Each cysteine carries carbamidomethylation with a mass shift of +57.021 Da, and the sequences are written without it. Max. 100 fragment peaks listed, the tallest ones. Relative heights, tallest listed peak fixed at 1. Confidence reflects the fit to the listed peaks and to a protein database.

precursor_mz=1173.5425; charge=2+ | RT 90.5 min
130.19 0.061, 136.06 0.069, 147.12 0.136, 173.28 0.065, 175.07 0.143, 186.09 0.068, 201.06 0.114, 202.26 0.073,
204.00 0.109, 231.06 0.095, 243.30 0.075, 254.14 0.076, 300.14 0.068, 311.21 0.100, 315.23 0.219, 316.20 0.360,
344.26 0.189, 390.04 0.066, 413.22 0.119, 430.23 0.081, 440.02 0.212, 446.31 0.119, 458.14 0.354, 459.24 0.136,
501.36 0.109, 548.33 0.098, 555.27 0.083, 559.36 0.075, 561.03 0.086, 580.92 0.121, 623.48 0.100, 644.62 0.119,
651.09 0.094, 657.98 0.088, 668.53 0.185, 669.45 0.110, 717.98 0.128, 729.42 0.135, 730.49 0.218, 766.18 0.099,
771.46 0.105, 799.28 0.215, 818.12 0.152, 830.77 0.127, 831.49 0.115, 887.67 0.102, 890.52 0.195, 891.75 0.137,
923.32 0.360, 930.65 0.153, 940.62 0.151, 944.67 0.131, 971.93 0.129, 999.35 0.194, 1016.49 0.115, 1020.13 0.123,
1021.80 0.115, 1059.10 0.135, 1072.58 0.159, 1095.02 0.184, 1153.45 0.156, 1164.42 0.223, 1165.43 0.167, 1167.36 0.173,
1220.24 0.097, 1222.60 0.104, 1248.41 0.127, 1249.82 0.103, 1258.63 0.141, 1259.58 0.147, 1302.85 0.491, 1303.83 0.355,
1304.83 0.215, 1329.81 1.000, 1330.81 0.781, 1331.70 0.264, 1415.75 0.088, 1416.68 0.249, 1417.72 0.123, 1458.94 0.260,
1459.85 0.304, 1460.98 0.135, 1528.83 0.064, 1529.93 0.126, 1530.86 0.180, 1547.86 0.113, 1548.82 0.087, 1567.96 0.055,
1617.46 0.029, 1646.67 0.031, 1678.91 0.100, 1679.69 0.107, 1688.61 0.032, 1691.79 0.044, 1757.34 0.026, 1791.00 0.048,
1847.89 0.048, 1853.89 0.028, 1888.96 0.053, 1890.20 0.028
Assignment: [Acetyl]-MGINPIMMSAGELESGNAGEPAK
Certainty: highly likely
Formula: C97H160N26O35S3
Calculated mass: 2345.0702 Da
Share of listed intensity explained: 40%
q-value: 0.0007
Precursor neutral mass: 2345.070 Da
Peak identities:
* 130.19 = y1-NH3
* 147.12 = y1
* 201.06 = y2-NH3
* 231.06 = b2
* 315.23 = y3
* 316.20 = a3
* 344.26 = b3
* 430.23 = a4
* 440.02 = b4-H2O
* 458.14 = b4
* 459.24 = b4 isotope
* 501.36 = y5
* 555.27 = b5
* 668.53 = b6
* 771.46 = a7
* 799.28 = b7
* 930.65 = b8
* 999.35 = b9-H2O
* 1072.58 = y11
* 1164.42 = precursor-H2O²⁺
* 1258.63 = y13
* 1329.81 = y14
* 1330.81 = y14 isotope
* 1416.68 = y15
* 1417.72 = y15 isotope
* 1547.86 = y16
* 1548.82 = y16 isotope
* 1678.91 = y17
* 1888.96 = y19

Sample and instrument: The sample derives from Arabidopsis thaliana. Experimental condition: material: seedlings; time: 10 days old. Protease used: trypsin. The measurements were made on Orbitrap Fusion. Fragment tolerance: 0.5 m/z.